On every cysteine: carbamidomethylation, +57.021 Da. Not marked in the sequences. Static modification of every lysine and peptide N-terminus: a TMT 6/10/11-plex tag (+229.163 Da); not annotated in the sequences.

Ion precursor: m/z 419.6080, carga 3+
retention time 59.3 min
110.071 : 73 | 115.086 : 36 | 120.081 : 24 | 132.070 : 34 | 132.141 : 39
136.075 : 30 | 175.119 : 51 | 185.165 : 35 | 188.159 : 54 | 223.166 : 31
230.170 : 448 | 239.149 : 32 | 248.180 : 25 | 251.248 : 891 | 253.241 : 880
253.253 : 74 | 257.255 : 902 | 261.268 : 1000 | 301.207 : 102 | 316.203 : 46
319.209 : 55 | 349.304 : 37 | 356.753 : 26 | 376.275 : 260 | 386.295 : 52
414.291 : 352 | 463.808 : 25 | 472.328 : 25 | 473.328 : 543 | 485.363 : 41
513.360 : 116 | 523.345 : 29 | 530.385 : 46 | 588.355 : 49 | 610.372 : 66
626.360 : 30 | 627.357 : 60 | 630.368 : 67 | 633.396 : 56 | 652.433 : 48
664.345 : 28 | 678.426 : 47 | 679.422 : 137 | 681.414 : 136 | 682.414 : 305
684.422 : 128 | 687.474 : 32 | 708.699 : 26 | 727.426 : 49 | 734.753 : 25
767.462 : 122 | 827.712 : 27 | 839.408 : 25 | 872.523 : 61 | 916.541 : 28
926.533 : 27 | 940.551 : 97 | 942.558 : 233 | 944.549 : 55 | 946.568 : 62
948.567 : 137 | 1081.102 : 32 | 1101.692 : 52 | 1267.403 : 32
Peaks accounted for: 376.275: y1 +K; 473.328: y2 +P; 588.355: y3 +D; 301.207: b1 +A; 414.291: b2 +L; 513.360: b3 +V; 727.426: y4-17; 652.433: b4-17; 767.462: b5-17; 386.295: a2; 485.363: a3; 230.170: intact tag
Interpretation: ALVRDPK
Estimated probability: 0.98
PTMs: only the fixed ones | Chemical formula: C51[13C]8H103N13[15N]2O14 | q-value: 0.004 | Precursor neutral mass: 1255.802 Da | Residues the ladder does not order: none

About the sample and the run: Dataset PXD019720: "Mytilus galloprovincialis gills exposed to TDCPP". Sample organism: Mytilus galloprovincialis. Recorded for this sample: run type: fraction series; material: gills; mixed conditions: control, solvent control (acetone) and TDCPP 10 µg/L at 7 and 28 days; extract: high pH reversed-phase peptide fraction; fraction: fraction 6. For digestion, trypsin was used. The peptides were measured on LTQ Orbitrap Elite.